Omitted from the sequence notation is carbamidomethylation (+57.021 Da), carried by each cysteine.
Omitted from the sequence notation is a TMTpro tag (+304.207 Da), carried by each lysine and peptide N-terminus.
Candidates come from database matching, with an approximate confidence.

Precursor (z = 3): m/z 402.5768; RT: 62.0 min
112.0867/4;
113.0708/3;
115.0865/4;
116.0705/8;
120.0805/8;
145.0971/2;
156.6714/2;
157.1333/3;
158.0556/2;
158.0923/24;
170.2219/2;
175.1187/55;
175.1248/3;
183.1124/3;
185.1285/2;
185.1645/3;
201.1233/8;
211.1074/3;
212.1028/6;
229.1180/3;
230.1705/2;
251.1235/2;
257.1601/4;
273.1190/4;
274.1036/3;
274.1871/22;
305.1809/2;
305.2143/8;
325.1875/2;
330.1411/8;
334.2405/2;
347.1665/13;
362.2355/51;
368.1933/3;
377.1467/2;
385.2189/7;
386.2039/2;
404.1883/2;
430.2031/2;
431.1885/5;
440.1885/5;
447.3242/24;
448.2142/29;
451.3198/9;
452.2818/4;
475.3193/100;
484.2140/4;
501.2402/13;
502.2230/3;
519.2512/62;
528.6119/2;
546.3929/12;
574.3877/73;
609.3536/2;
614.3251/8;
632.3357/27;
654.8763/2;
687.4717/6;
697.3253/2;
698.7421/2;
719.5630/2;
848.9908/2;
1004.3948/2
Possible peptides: {"GIVIATGDR": "almost certain"}
PTMs: only the fixed ones
Precursor error: -1.2 ppm
Backbone bonds with an ion: 7 of 8
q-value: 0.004
Protein match: Sodium/potassium-transporting ATPase subunit alpha-2 (Atp1a2, P06686)
Species: Rattus norvegicus
Neutral mass: 1204.709 Da
Stretches of unproven order: G7-D8
Annotation: y1 at 175.1187 | y3 at 347.1665 | y4 at 448.2142 | y5 at 519.2512 | y6 at 632.3357 | b1 at 362.2355 | b2 at 475.3193 | b3 at 574.3877 | b4 at 687.4717 | y1-NH3 at 158.0923 | y2-NH3 at 273.1190 | y3-NH3 at 330.1411 | y4-H2O at 430.2031 | y4-NH3 at 431.1885 | y5-H2O at 501.2402 | y5-NH3 at 502.2230 | y5-H2O 2+ at 251.1235 | y6-H2O at 614.3251 | a1 at 334.2405 | a2 at 447.3242 | a3 at 546.3929 | internal IA-CO at 157.1333 | internal IA at 185.1285 | internal TGD at 274.1036 | imm(R-NH3) at 112.0867 | cleaved tag at 305.2143

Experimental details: The sample is from Rattus norvegicus. Hippocampus homogenized in 8 M urea/HEPES by sonication, reduced with TCEP, alkylated with iodoacetamide, trypsin digested; TMTpro labelled, fractionated, phosphopeptides enriched for phospho runs; analysed on Q Exactive HF. Experimental condition: material: hippocampus; time: young adult (8 weeks old at start); extract: phosphopeptide enrichment; tmt mix: ethanol gavage and water gavage rats; fraction: 10. Protease: trypsin. These spectra were measured on Q Exactive HF.